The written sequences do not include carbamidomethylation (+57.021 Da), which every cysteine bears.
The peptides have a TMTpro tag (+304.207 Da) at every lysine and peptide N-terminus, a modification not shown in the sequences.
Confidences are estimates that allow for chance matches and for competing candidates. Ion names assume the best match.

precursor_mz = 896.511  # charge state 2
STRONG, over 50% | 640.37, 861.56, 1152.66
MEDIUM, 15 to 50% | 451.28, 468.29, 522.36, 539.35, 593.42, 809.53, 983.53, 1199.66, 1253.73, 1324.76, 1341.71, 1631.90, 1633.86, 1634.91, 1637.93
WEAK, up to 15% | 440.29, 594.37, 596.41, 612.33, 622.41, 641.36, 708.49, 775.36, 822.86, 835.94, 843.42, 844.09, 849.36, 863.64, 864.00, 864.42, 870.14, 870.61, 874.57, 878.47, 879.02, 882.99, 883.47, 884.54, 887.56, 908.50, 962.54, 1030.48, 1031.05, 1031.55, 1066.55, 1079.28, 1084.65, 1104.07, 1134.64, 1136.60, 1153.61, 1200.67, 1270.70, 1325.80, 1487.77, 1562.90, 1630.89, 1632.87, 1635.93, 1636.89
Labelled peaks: 440.29 (a1+) | 451.28 (y1+) | 468.29 (b1+) | 522.36 (y2+) | 539.35 (b2+) | 593.42 (y3+) | 594.37 (y3+ iso1) | 612.33 (a3+) | 622.41 (b3-H2O+) | 640.37 (b3+) | 641.36 (b3+ iso1) | 708.49 (y4+) | 809.53 (y5+) | 884.54 (b5+) | 887.56 (p-H2O++) | 908.50 (y6+) | 983.53 (b6+) | 1066.55 (b7-H2O+) | 1084.65 (b7+) | 1134.64 (y8-H2O+) | 1152.66 (y8+) | 1153.61 (y8+ iso1) | 1199.66 (b8+) | 1200.67 (b8+ iso1) | 1253.73 (y9+) | 1270.70 (b9+) | 1324.76 (y10+) | 1325.80 (y10+ iso1) | 1341.71 (b10+)
Interpretation: YATPFVTDAAK - 99%
Chemical formula: C71[13C]14H132N14[15N]4O23; Calculated mass: 1791.0064 Da; Matched intensity: 60%; From protein: Phosphoserine aminotransferase (serC, A0A291QAX7); Location: 293-303; Observed mass: 1791.007 Da; Residues the ladder does not order: P4-F5

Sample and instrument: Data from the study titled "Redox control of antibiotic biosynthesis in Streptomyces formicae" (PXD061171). Organism: Streptomyces formicae. Sample conditions: material: whole-cell biomass; medium: SFM agar; time: 5 days growth. Protease for the digest: trypsin. The fragmentation method was CID, and the measurements were made on Orbitrap Eclipse. Low-resolution MS/MS; allow 0.5 m/z on fragment masses.